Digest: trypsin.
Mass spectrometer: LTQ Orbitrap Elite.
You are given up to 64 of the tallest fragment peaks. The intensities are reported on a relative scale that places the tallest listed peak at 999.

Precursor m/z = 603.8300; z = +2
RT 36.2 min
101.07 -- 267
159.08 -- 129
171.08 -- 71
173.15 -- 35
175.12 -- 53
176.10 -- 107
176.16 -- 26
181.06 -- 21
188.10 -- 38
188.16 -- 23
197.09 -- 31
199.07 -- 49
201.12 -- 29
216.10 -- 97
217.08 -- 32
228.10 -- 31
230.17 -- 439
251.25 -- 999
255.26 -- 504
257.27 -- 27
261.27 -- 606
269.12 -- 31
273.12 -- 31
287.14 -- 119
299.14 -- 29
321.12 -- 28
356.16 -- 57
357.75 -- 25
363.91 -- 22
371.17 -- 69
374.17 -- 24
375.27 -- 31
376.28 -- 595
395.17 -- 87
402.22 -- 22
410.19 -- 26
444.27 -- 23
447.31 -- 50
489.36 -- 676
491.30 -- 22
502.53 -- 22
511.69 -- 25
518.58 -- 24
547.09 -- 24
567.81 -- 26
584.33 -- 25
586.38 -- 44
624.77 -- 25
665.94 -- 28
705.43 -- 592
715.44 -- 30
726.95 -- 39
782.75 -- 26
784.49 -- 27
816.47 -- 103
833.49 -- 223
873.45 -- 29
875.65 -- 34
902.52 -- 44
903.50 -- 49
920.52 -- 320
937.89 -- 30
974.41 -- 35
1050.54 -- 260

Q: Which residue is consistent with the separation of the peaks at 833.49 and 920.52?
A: Gap of 87.03 observed, consistent with residue mass 87.03 for serine (S).

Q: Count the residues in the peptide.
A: Length: 9 residues.

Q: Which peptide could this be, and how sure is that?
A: TGQSQTDLK[TMT6plex] (0.99)

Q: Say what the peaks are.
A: 101.07 = imm. Q, 159.08 = b2, 230.17 = tag ion, 269.12 = b3-H2O, 273.12 = internal GQS, 287.14 = b3, 356.16 = b4-H2O, 374.17 = b4, 376.28 = y1, 489.36 = y2, 586.38 = y3-H2O, 705.43 = y4, 816.47 = y5-NH3, 833.49 = y5, 902.52 = y6-H2O, 903.50 = y6-NH3, 920.52 = y6

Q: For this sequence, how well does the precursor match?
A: Error 0.0 ppm vs. calculated m/z 603.8300.

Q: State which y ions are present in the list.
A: y1, y2, y4, y5 and y6.

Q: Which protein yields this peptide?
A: TOM1-like protein 2 (MGAL_10B092367A, A0A8B6GRI0), residues 204 to 212.